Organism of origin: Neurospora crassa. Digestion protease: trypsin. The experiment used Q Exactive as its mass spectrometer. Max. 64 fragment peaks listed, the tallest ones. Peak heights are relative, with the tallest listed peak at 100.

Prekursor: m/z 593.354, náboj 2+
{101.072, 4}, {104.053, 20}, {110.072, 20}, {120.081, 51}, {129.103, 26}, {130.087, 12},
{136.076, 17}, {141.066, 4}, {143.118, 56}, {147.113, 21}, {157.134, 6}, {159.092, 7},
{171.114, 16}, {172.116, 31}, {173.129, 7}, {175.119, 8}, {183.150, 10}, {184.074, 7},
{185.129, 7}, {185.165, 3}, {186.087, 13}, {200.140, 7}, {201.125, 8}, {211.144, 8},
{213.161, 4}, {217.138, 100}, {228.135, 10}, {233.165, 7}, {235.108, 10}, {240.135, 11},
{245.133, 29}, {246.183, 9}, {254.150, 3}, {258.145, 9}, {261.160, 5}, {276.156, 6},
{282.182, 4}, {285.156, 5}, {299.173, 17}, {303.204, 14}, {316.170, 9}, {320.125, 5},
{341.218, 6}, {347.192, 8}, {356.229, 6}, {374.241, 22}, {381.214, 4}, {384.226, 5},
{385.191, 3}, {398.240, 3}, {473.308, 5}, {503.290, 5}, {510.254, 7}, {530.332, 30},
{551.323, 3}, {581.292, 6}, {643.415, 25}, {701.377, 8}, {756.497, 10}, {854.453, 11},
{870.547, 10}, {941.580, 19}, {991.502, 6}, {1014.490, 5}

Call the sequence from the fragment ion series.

For the precursor at m/z 593.354 in charge state 2+, the neutral mass is 1184.693 Da.

From the C-terminus, the y series, with water plus one proton (19.018) as its origin:
y1 147.113: +128.095 = K
y2 246.183: +99.070 = V
y3 303.204: +57.021 = G
y4 374.241: +71.037 = A
y5 473.308: +99.067 = V
y6 530.332: +57.024 = G
y7 643.415: +113.083 = L/I
y8 756.497: +113.082 = L/I
y9 870.547: +114.050 = N
y10 941.580: +71.033 = A
Remaining mass between the last y ion and MH+: 244.12 = a gap, perhaps F + P, or L/I + M

b ladder, starting at 1.007 for a proton, read from the N-terminus:
b2 245.133: +244.126 = a gap, perhaps F + P, or L/I + M
b3 316.170: +71.037 = A

That gives [gap 244.126]ANLLGVAGVK; these steps do not settle the rest. Any L could be I.

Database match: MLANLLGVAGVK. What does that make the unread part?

- ML: calculated 244.125, observed 244.126
Its calculated mass is 1184.695 Da, and the precursor gives 1184.693.

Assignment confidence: 99%
Explained peaks: 147.11 -> y1 | 246.18 -> y2 | 303.20 -> y3 | 374.24 -> y4 | 473.31 -> y5 | 530.33 -> y6 | 643.42 -> y7 | 756.50 -> y8 | 870.55 -> y9 | 941.58 -> y10 | 245.13 -> b2 | 316.17 -> b3 | 129.10 -> y1-H2O | 130.09 -> y1-NH3 | 356.23 -> y4-H2O | 217.14 -> a2 | 143.12 -> int(LG-CO) | 157.13 -> int(LA-CO) | 171.11 -> int(LG) | 185.13 -> int(LA) | 186.09 -> int(AN) | 200.14 -> int(NL-CO) | 228.14 -> int(NL) | 285.16 -> int(GVAG) | 299.17 -> int(LAN) | 341.22 -> int(NLL) | 398.24 -> int(NLLG) | 104.05 -> imm. M